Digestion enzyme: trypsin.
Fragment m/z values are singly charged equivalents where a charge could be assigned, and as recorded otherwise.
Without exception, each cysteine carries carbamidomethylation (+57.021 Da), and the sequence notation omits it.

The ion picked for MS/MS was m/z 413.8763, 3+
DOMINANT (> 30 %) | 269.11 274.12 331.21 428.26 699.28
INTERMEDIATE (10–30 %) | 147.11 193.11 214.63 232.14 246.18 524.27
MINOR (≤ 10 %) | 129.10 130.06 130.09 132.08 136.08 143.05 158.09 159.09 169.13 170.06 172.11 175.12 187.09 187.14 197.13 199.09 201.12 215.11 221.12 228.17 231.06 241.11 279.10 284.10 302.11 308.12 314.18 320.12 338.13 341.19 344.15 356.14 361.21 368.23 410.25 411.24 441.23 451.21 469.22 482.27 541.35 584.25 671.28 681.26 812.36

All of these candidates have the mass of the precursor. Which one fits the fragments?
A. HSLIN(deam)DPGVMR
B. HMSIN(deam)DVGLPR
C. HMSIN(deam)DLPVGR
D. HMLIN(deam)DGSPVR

Option C.

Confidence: almost certain, 99%
Ions assigned: 158.09 (y1-NH3); 169.13 (int(PV-CO)); 175.12 (y1); 197.13 (int(PV)); 201.12 (int(SI)); 214.63 (y4(2+)); 215.11 (y2-NH3); 231.06 (int(N(deam)D)); 232.14 (y2); 241.11 (a2); 269.11 (b2); 314.18 (y3-NH3); 331.21 (y3); 338.13 (b3-H2O); 344.15 (int(IN(deam)D)); 356.14 (b3); 410.25 (y4-H2O); 411.24 (y4-NH3); 428.26 (y4); 441.23 (a4); 451.21 (b4-H2O); 469.22 (b4); 541.35 (y5); 584.25 (b5); 671.28 (a6); 681.26 (b6-H2O); 699.28 (b6); 812.36 (b7)